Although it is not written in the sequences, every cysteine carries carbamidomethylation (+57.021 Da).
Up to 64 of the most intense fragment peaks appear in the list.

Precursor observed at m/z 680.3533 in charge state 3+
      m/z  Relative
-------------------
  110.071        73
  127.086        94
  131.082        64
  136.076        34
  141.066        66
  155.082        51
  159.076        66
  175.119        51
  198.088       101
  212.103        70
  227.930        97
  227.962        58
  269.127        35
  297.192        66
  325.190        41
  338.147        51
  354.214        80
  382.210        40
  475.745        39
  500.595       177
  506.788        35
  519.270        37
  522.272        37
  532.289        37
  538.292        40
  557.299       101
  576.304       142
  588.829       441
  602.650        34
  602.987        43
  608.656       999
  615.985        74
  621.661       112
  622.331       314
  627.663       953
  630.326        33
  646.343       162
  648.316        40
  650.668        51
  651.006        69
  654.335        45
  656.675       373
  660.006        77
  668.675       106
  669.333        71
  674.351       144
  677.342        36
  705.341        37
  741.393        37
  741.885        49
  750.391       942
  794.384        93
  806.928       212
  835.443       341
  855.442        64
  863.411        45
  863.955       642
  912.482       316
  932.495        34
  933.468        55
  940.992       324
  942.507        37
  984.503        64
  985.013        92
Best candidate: ASGPGGLHADLLRGDSFVGGR
Estimated probability: 0.99
Precursor mass error: +1.8 ppm
Intensity explained: 80%
From protein: Succinate-semialdehyde dehydrogenase, mitochondrial (Aldh5a1, Q8BWF0)
Neutral mass: 2038.038 Da
Peptide ends: one end was not made by the enzyme
Stretches of unproven order: G14-D15, S16-G20
Identified fragments: 110.071 -> imm. H; 127.086 -> internal-GP-CO; 131.082 -> a2; 141.066 -> b2-H2O; 155.082 -> internal-GP; 159.076 -> b2; 175.119 -> y1; 198.088 -> b3-H2O; 212.103 -> internal-GPG; 269.127 -> internal-GPGG; 325.190 -> internal-PGGL; 475.745 -> y9 2+; 522.272 -> b7-H2O; 532.289 -> y10 2+; 588.829 -> y11 2+; 608.656 -> y18 3+; 622.331 -> y6; 627.663 -> y19 3+; 646.343 -> y12 2+; 656.675 -> y20 3+; 674.351 -> precursor-H2O 3+; 677.342 -> b8; 741.393 -> y14-H2O 2+; 741.885 -> y14-NH3 2+; 750.391 -> y14 2+; 794.384 -> y8; 806.928 -> y15 2+; 835.443 -> y16 2+; 855.442 -> y17-NH3 2+; 863.411 -> b10; 863.955 -> y17 2+; 912.482 -> y18 2+; 933.468 -> y9-NH3; 940.992 -> y19 2+; 984.503 -> y20 2+

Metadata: The study's record names Mus musculus and Heterocephalus glaber. Experimental condition: extract: in-gel tryptic digest. Proteolytic enzyme: trypsin. Fragmentation was carried out by HCD, with Orbitrap Exploris 480 as the instrument.